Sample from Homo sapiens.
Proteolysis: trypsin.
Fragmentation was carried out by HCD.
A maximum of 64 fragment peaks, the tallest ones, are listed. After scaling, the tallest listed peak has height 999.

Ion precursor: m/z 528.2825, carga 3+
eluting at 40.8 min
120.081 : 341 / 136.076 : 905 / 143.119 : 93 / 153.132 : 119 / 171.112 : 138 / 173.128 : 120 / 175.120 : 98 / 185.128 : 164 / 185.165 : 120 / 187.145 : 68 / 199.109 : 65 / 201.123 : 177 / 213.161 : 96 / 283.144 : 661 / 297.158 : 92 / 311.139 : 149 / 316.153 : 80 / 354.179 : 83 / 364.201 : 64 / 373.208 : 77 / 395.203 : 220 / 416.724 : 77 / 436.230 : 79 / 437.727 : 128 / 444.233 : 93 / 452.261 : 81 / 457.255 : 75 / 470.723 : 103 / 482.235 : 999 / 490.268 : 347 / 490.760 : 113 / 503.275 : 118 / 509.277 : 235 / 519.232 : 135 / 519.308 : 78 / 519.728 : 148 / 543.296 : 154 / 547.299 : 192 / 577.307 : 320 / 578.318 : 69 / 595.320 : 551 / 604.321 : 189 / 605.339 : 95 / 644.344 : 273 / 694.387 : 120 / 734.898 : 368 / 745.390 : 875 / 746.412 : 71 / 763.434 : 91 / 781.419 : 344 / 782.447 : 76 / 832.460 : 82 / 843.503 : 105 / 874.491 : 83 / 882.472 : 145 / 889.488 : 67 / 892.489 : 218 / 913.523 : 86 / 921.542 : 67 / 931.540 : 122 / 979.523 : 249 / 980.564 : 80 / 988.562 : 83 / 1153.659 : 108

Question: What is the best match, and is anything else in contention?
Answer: [-17.0265]-QK[+114.0429]IHPTSVISGYR
Confidence in the match: 99%
Other contenders: none

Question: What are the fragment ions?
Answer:
482.235	y_4
136.076	Imm-Y
595.320	y_5
490.268	y_9^2
781.419	y_7
577.307	y_5-18
979.523	y_9
395.203	y_3
604.321	b_4
882.472	y_8
694.387	y_6
175.120	y_1
354.179	b_2
436.230	b_7-18^2
578.318	y_5-18 iso1